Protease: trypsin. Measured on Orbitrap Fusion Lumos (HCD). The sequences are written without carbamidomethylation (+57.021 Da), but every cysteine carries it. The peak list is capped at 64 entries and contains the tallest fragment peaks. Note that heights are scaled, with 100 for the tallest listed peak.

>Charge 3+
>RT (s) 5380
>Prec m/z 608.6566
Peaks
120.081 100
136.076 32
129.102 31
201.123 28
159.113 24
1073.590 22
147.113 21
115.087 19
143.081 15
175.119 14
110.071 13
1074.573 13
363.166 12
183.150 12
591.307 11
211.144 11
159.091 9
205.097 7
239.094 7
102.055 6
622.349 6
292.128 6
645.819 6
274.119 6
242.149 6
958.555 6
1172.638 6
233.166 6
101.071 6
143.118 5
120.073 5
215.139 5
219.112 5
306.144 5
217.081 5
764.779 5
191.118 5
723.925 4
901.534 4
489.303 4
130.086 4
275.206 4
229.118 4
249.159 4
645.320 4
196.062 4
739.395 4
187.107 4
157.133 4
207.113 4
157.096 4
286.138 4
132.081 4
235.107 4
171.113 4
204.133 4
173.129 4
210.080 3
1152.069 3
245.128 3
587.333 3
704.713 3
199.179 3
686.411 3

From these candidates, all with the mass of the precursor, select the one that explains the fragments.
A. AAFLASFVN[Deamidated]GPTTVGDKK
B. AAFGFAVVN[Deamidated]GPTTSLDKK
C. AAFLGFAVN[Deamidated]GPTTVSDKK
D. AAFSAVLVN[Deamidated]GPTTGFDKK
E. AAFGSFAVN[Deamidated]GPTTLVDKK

E

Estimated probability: 99%
Peaks accounted for: a_2 = 115.087, imm. F = 120.081, y_1-H2O = 129.102, y_1-NH3 = 130.086, b_2 = 143.081, y_1 = 147.113, y_3-NH3(2+) = 187.107, internal-FGS-H2O = 274.119, y_2 = 275.206, internal-AVN[Deamidated] = 286.138, internal-FGS = 292.128, internal-SFA = 306.144, internal-AFGS = 363.166, y_4 = 489.303, y_12(2+) = 622.349, y_6-NH3 = 686.411, y_14(2+) = 739.395, y_8 = 901.534, y_9 = 958.555, y_10 = 1073.590, y_11 = 1172.638